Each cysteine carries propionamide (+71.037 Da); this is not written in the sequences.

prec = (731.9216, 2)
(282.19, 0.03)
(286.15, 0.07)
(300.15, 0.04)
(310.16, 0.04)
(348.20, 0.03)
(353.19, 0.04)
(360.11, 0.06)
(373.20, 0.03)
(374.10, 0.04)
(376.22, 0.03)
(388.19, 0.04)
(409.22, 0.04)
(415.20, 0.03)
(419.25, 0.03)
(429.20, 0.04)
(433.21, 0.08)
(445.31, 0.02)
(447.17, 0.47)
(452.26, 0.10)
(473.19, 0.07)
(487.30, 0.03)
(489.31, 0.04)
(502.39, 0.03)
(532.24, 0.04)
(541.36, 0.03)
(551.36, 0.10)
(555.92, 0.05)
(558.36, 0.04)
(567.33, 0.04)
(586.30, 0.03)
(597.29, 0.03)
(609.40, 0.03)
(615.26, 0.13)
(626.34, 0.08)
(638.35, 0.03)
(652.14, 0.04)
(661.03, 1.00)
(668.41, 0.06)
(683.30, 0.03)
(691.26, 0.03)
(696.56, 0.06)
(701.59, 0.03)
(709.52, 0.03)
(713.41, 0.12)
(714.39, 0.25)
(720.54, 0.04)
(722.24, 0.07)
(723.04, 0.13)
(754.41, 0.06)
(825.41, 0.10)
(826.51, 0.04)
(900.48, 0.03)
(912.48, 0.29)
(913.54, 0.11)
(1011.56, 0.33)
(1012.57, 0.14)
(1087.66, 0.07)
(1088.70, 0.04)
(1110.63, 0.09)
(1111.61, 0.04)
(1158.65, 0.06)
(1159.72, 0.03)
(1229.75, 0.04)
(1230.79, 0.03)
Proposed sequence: AAPLVVSAQHLAASK, probability 0.99
Elemental formula: C65H111N19O19
Monoisotopic mass: 1461.8304 Da
Intensity explained: 60%
Backbone bonds with an ion: 11 of 14
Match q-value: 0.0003
Precursor neutral mass: 1461.829 Da
Residues whose order the peaks leave open: P3-L4, S14-K15
Ion assignments:
b4 353.19
y4 376.22
b5 452.26
y5 489.31
b6 551.36
y11++ 555.92
y6-NH3 609.40
b13++ 615.26
y6 626.34
b7 638.35
y13++ 661.03
b8 709.52
p-H2O++ 723.04
y7 754.41
y8 825.41
y8 M+1 826.51
y9 912.48
y9 M+1 913.54
y10 1011.56
y10 M+1 1012.57
b11 1087.66
b11 M+1 1088.70
y11 1110.63
y11 M+1 1111.61
b12 1158.65
b12 M+1 1159.72
b13 1229.75
b13 M+1 1230.79

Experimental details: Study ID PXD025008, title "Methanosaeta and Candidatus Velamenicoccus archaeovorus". Conditions of this sample: run type: fraction series; organism: Methanosaeta and Candidatus Velamenicoccus archaeovorus (enrichment culture); material: cells; medium: methanogenic medium with limonene as carbon source; fraction: gel slice 10. Proteins were proteolysed with trypsin. Recorded with CID fragmentation (instrument: LTQ Orbitrap Velos). MS2 resolution: low (0.5 m/z tolerance).